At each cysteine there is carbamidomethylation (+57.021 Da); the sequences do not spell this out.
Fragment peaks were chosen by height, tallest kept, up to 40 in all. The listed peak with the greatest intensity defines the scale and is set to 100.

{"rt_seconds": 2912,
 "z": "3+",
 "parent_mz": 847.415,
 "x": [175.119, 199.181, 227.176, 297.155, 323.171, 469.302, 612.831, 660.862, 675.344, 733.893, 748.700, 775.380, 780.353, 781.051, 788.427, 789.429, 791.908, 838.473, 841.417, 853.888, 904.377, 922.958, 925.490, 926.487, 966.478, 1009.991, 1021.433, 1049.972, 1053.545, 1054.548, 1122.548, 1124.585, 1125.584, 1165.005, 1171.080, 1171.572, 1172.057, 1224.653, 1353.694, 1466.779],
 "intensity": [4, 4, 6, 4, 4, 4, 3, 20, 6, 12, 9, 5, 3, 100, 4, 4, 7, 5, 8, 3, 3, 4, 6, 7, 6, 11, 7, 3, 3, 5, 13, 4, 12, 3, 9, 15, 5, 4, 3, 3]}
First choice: QAPPQSSFDFDFGPPSRPAPAPAR (90%)
PTMs: none | Elemental formula: C115H166N32O34 | Backbone bonds with an ion: 8 of 23
Fragment matches: 175.119 = y(1); 660.862 = y(13)^2; 791.908 = y(15)^2; 922.958 = y(17)^2; 966.478 = y(18)^2; 1009.991 = y(19)^2; 1122.548 = y(21)^2; 748.700 = y(21)^3; 1171.080 = y(22)^2; 781.051 = y(22)^3; 297.155 = b(3); 841.417 = p-H2O^3; 323.171 = int. PPQ; 1171.572 = y(22)^2 isotope
Likely also present: LILEVAQHLGENTVR (2+), giving 227.176 = b(2); 469.302 = b(4); 675.344 = y(6); 788.427 = y(7); 925.490 = y(8); 1053.545 = y(9); 1124.585 = y(10)

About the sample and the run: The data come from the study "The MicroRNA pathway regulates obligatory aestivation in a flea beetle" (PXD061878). Sample from Psylliodes chrysocephalus. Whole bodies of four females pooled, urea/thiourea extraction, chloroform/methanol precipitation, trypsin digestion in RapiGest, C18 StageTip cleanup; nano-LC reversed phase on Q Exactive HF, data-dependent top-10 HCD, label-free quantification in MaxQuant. Experimental condition: material: whole body, adult females (pool of 4). Enzymatic digestion was performed using trypsin. Fragmentation = HCD.